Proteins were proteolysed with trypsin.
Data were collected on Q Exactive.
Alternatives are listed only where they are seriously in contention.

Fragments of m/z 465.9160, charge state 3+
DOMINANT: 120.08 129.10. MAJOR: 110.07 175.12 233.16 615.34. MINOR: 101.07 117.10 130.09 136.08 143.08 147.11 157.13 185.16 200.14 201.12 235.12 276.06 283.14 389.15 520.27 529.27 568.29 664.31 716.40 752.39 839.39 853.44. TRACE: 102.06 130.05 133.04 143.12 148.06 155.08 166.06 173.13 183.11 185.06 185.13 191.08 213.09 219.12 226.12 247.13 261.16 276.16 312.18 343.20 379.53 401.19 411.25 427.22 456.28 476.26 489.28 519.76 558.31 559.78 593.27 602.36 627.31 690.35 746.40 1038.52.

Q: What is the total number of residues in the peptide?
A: Residue count: 12.

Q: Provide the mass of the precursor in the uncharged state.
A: 1394.726 Da [(m/z − 1.00728) × 3].

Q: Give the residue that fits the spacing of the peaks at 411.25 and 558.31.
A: The observed gap, 147.06, agrees with the residue mass of phenylalanine (F), 147.07.

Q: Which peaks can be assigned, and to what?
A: [(175.12, "y_1 +R"), (312.18, "y_2 +H"), (411.25, "y_3 +V"), (558.31, "y_4 +F"), (615.34, "y_5 +G"), (752.39, "y_6 +H"), (853.44, "y_7 +T"), (427.22, "y_7++"), (1038.52, "y_9 +GQ"), (519.76, "y_9++"), (568.29, "y_10++ +P"), (261.16, "b_2 +IF"), (559.78, "y_10-NH3++"), (627.31, "b_6-NH3"), (233.16, "a_2"), (283.14, "internal PGQ"), (101.07, "imm Q"), (110.07, "imm H"), (120.08, "imm F"), (520.27, "y_9++ isotope")]

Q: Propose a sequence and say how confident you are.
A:
- IFPGQTHGFVHR (99%)